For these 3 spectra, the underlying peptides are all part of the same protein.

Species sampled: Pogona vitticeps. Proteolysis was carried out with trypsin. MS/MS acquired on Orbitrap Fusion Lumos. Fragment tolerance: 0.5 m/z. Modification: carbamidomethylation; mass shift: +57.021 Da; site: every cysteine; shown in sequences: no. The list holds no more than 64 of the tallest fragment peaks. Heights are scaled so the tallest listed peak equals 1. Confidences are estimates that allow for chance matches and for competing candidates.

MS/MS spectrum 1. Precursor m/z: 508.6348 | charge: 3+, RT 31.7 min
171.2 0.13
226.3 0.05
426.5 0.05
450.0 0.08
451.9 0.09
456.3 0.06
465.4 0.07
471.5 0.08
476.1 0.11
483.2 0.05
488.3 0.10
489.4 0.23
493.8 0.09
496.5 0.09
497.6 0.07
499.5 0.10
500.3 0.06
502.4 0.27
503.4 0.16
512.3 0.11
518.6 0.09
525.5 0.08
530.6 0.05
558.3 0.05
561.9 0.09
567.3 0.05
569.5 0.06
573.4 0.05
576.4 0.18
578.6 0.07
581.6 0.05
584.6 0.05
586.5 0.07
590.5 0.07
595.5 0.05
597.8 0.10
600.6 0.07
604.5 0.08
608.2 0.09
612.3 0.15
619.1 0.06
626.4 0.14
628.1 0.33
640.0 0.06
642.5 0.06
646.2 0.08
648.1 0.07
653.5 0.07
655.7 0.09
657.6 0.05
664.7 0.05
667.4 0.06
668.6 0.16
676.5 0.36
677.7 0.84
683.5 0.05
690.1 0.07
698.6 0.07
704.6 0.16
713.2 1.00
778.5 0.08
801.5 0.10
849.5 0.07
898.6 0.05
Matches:
* VAVVRTPPKSPSSAK [99%]
Peak annotations: 713.2 y14^2, 677.7 y13^2, 628.1 y12^2, 489.4 y5, 576.4 y6, 704.6 y7, 668.6 y13-H2O^2, 626.4 b6, 171.2 b2, 476.1 y14^3, 801.5 y8, 518.6 b10^2, 525.5 b5, 450.0 y9^2, 578.6 y11^2, 898.6 y9

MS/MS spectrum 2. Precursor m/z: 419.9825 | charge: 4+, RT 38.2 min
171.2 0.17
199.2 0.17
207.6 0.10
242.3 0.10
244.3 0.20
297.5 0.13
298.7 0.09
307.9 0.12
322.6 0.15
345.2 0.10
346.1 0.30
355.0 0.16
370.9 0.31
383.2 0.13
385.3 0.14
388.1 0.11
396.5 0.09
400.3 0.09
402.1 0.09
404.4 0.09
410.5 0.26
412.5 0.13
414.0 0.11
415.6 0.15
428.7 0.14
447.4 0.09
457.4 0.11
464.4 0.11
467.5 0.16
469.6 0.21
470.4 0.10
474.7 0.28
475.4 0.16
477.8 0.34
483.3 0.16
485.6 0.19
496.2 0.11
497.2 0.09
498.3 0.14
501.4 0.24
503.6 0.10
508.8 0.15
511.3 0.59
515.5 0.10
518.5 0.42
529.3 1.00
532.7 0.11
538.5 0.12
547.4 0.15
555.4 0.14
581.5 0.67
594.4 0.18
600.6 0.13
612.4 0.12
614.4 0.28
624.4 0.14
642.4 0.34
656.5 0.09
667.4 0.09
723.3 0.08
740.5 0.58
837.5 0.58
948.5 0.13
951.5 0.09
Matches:
* SRTPSLPTPPNREPK [99%]
Peak annotations: 529.3 y4 or b5, 837.5 y7, 740.5 y6, 518.5 y9^2, 642.4 b6, 346.1 y9^3, 614.4 a6, 469.6 b9^2 or y8^2, 244.3 y2 or b2, 415.6 p-H2O^4, 624.4 b6-H2O, 345.2 b3

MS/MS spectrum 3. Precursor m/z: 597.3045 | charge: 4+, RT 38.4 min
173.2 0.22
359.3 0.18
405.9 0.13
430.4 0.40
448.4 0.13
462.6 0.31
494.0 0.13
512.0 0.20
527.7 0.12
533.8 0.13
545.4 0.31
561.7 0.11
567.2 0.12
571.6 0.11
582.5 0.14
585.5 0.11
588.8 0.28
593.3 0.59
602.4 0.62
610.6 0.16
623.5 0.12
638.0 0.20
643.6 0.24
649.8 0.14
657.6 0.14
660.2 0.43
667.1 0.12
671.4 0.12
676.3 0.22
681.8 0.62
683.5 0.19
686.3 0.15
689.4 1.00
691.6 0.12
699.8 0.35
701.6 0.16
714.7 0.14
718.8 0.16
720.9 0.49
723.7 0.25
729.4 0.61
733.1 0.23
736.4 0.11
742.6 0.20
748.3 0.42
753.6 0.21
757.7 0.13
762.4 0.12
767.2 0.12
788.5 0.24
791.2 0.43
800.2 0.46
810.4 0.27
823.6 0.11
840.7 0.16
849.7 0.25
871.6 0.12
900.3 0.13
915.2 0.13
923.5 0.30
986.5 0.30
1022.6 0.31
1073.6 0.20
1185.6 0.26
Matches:
* AKTDHGAEIVYKSPTVSGDASPR [99%]
Peak annotations: 689.4 y7, 602.4 y6, 800.2 b15^2, 791.2 b15-H2O^2, 430.4 y4, 462.6 b9^2, 1022.6 b10, 545.4 y5, 986.5 y10, 923.5 b9, 810.4 b8, 1185.6 b11, 849.7 b16^2, 788.5 y8, 1073.6 y11, 512.0 b10^2, 359.3 y3, 840.7 b16-H2O^2, 657.6 b12^2, 405.9 b8^2, 871.6 y9-H2O

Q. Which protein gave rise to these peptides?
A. Microtubule-associated protein (LOC110082048, A0ABM5GRP7).

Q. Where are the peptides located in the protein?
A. SRTPSLPTPPNREPK (402-416), VAVVRTPPKSPSSAK (418-432), AKTDHGAEIVYKSPTVSGDASPR (576-598).

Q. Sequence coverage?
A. They cover 8% of the protein, 53 of its 633 residues.